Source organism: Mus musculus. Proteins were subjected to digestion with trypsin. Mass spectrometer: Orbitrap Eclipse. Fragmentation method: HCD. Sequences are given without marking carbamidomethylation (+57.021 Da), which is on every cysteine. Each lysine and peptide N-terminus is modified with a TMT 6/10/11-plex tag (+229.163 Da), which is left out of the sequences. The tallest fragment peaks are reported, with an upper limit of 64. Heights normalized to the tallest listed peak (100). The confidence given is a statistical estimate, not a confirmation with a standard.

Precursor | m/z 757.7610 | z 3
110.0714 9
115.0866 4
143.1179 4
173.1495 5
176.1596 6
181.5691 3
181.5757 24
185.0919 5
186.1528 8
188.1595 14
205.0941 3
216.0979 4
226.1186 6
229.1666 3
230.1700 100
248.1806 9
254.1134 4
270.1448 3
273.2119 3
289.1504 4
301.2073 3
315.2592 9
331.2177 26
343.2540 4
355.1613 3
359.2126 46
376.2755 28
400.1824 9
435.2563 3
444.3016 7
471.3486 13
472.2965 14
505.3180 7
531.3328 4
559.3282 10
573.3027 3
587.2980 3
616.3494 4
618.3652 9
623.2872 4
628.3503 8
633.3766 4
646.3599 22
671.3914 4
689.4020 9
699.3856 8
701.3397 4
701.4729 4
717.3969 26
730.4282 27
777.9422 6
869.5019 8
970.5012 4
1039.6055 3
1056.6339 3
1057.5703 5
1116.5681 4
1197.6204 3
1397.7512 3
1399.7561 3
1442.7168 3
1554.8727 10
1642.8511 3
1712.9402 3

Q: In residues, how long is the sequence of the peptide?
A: Residues: 17.

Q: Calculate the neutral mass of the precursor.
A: The m/z less the proton mass (1.00728), all multiplied by 3, is 2270.261 Da.

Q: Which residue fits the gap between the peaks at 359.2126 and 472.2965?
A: Measured gap 113.0839 versus residue mass 113.0841: a match to leucine or isoleucine (L/I).

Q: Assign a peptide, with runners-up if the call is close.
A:
1) EISSAPSSQVGIRPQEK: 0.99

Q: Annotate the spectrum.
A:
185.09: int. PS
216.10: int. SQ
226.12: int. PQ
230.17: cleaved tag
331.22: a1
355.16: int. PQE
359.21: b1
376.28: y1
400.18: int. PSSQ
435.26: y5-NH3²⁺
444.30: a2
472.30: b2
505.32: y2
531.33: a3
559.33: b3
616.35: y3-NH3
618.37: a4
628.35: b4-H2O
633.38: y3
646.36: b4
689.40: a5
699.39: b5-H2O
717.40: b5
730.43: y4
777.94: y12²⁺
869.50: y5-NH3
970.50: b8-H2O
1039.61: y7-NH3
1056.63: y7
1116.57: b9
1197.62: b10-H2O
1554.87: y12
1712.94: y14

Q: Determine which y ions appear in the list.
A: y1, y2, y3, y4, y7, y12 and y14.